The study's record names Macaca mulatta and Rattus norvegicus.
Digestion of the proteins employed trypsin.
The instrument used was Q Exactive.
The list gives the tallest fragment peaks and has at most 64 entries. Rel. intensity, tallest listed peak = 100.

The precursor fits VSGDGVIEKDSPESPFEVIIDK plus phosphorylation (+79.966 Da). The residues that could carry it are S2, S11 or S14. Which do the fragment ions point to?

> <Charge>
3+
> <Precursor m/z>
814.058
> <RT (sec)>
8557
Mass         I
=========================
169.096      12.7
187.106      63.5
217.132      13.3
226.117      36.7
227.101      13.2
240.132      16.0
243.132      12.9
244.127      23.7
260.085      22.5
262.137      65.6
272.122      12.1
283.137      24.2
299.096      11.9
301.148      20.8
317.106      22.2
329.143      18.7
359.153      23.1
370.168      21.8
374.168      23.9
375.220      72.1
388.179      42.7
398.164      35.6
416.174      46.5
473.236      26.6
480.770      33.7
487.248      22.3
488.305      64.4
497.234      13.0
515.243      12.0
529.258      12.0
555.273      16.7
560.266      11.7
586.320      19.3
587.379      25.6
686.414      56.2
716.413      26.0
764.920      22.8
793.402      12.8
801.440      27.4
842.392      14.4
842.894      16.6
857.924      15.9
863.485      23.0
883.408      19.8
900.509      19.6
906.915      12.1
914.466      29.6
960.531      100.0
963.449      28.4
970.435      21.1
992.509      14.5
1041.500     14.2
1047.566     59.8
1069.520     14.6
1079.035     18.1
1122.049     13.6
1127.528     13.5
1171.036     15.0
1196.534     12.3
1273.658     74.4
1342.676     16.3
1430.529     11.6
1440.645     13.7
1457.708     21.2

The position is S11, as in VSGDGVIEKDS[Phospho]PESPFEVIIDK. The signal assigned to y_9 at 1047.566 and y_11 at 1273.658 is compatible with S11 and not with S14. The ion evidence from b_2 at 187.106, b_5 at 416.174 and y_16^2 at 963.449 matches a modified S11 and not a modification on S2.

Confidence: almost certain, 99%
Identified fragments: 262.137 y_2; 375.220 y_3; 488.305 y_4; 716.413 y_6; 863.485 y_7; 960.531 y_8; 480.770 y_8^2; 1047.566 y_9; 1273.658 y_11; 1440.645 y_12; 842.392 y_14^2; 906.915 y_15^2; 963.449 y_16^2; 1041.500 y_18^2; 1127.528 y_20^2; 1171.036 y_21^2; 187.106 b_2; 244.127 b_3; 359.153 b_4; 416.174 b_5; 515.243 b_6; 1342.676 y_12-H3PO4; 1457.708 y_13-H3PO4; 793.402 y_14-H3PO4^2; 857.924 y_15-H3PO4^2; 914.466 y_16-H3PO4^2; 992.509 y_18-H3PO4^2; 1122.049 y_21-H3PO4^2; 169.096 b_2-H2O; 226.117 b_3-H2O; 398.164 b_5-H2O; 497.234 b_6-H2O; 388.179 a_5; 487.248 a_6; 227.101 int. PE; 243.132 int. IE; 260.085 int. SGD; 272.122 int. DGV; 317.106 int. SGDG; 329.143 int. GDGV; 374.168 int. PFE; 473.236 int. PFEV; 586.320 int. PFEVI; 842.894 y_14^2 iso1